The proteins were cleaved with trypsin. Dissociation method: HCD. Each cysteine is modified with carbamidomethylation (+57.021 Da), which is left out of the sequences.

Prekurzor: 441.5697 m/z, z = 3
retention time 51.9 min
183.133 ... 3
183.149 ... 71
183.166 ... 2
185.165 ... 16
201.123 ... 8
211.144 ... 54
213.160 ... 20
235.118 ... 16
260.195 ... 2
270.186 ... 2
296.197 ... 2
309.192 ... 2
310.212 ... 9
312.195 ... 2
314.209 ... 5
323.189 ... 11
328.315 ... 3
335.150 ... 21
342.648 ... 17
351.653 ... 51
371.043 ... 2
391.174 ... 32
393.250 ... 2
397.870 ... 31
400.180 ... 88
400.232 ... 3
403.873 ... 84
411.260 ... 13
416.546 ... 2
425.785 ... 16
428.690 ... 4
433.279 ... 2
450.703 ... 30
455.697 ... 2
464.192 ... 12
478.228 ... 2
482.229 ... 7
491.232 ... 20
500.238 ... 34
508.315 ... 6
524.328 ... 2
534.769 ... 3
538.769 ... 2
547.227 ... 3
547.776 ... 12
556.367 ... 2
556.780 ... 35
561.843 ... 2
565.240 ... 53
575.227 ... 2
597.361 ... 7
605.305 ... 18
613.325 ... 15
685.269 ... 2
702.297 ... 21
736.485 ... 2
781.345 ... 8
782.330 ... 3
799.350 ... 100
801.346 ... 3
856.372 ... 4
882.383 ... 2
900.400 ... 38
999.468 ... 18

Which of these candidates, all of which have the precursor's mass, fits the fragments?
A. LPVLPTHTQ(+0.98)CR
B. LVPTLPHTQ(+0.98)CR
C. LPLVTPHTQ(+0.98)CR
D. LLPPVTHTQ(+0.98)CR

The answer is C.

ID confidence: 0.99
Assigned peaks: [(335.150, "y2+ +CR"), (464.192, "y3+ +Q(+0.98)"), (565.240, "y4+ +T"), (702.297, "y5+ +H"), (351.653, "y5++"), (799.350, "y6+ +P"), (400.180, "y6++"), (900.400, "y7+ +T"), (450.703, "y7++"), (999.468, "y8+ +V"), (500.238, "y8++"), (556.780, "y9++ +L"), (605.305, "y10++ +P"), (403.873, "y10+++"), (211.144, "b2+ +LP"), (547.227, "y4-H2O+"), (685.269, "y5-NH3+"), (342.648, "y5-H2O++"), (781.345, "y6-H2O+"), (782.330, "y6-NH3+"), (391.174, "y6-H2O++"), (882.383, "y7-H2O+"), (491.232, "y8-H2O++"), (547.776, "y9-H2O++"), (183.149, "a2+"), (185.165, "internal LV-CO"), (201.123, "internal VT"), (213.160, "internal LV"), (235.118, "internal PH"), (296.197, "internal LVT-H2O"), (310.212, "internal PLV"), (314.209, "internal LVT"), (411.260, "internal PLVT"), (508.315, "internal PLVTP")]